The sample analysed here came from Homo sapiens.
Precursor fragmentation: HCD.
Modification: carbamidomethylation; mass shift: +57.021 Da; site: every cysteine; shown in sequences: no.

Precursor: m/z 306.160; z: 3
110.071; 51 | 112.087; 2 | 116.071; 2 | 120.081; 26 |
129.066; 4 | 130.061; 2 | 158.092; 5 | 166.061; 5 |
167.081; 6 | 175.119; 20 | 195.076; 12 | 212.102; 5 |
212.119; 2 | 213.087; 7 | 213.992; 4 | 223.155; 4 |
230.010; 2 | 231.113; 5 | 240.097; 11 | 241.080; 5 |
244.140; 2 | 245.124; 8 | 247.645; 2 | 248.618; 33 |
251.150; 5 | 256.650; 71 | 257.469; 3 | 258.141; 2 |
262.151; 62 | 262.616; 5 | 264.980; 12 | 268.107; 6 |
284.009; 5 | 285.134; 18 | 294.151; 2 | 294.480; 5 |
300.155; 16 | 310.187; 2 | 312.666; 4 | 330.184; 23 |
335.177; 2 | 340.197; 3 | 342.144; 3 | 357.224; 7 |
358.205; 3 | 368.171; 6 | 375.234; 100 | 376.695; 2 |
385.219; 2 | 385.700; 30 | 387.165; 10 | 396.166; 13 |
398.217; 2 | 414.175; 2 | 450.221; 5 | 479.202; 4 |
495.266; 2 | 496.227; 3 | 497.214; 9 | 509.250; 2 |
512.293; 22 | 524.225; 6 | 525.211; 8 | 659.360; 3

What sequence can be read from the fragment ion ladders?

In neutral form, the 3+ precursor at m/z 306.160 has a mass of 915.458 Da.

Series: y; read from: C-terminus; start: water plus a proton (19.018):
y1 175.119: +156.101 = R
y2 262.151: +87.032 = S
y3 375.234: +113.083 = L/I
y4 512.293: +137.059 = H
y5 659.360: +147.067 = F
From the final y ion to the full peptide (MH+): 257.11 = tentatively A + W, or E + Q, order unknown

These steps get as far as <257.11>FHLSR, leaving the gaps open. Mass does not tell L from I, so L stands for either.

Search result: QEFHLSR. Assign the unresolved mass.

Gap 257.11 -> QE (257.101)
Its calculated mass is 915.456 Da, and the precursor gives 915.458.

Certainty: 99%
Peak identities: 175.119 = y1 | 262.151 = y2 | 375.234 = y3 | 512.293 = y4 | 256.650 = y4^2 | 659.360 = y5 | 330.184 = y5^2 | 158.092 = y1-NH3 | 244.140 = y2-H2O | 245.124 = y2-NH3 | 357.224 = y3-H2O | 358.205 = y3-NH3 | 495.266 = y4-NH3 | 247.645 = y4-H2O^2 | 385.700 = y6-H2O^2 | 240.097 = b2-H2O | 241.080 = b2-NH3 | 387.165 = b3-H2O | 524.225 = b4-H2O | 525.211 = b4-NH3 | 262.616 = b4-H2O^2 | 300.155 = precursor-H2O^3 | 223.155 = internal HL-CO | 251.150 = internal HL | 285.134 = internal FH | 396.166 = internal EFH-H2O | 398.217 = internal FHL | 414.175 = internal EFH | 110.071 = imm(H) | 112.087 = imm(R-NH3) | 120.081 = imm(F)